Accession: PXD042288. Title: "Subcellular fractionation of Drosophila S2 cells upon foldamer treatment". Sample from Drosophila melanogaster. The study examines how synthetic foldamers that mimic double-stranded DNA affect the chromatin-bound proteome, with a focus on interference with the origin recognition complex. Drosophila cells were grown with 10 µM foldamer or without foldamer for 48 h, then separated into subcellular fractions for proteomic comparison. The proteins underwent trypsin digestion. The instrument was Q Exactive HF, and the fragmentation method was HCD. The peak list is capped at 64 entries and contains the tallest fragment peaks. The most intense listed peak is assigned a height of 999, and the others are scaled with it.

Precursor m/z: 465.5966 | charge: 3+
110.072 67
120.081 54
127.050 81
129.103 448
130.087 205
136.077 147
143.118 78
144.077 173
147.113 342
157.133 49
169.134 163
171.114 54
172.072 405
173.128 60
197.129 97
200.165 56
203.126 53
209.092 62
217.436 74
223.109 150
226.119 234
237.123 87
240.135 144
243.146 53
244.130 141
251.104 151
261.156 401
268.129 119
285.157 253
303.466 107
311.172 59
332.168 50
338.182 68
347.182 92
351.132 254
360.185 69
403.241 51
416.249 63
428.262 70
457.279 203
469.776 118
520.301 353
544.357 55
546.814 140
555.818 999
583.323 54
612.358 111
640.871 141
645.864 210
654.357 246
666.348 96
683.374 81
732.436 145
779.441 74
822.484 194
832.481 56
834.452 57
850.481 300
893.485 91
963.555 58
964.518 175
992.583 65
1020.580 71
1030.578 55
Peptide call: NGLATVRPEPVNK (confidence 99%)
PTMs: none; Chemical formula: C60H103N19O19; Matched intensity: 57%; Bonds covered: 9 of 12; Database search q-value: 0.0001; Neutral mass: 1393.768 Da
Identified fragments: [(129.103, "y1-H2O"), (130.087, "y1-NH3"), (143.118, "int(GL-CO)"), (144.077, "a2"), (147.113, "y1"), (169.134, "int(PV-CO)"), (171.114, "int(GL)"), (172.072, "b2"), (197.129, "int(PV)"), (243.146, "y2-H2O"), (244.130, "y2-NH3"), (261.156, "y2"), (268.129, "b3-NH3"), (285.157, "b3"), (311.172, "int(PVN)"), (338.182, "b4-H2O"), (428.262, "int(ATVR)"), (457.279, "y4"), (469.776, "y8++"), (520.301, "y9++"), (546.814, "y10-H2O++"), (555.818, "y10++"), (612.358, "y11++"), (640.871, "y12++"), (666.348, "y6-NH3"), (683.374, "y6")]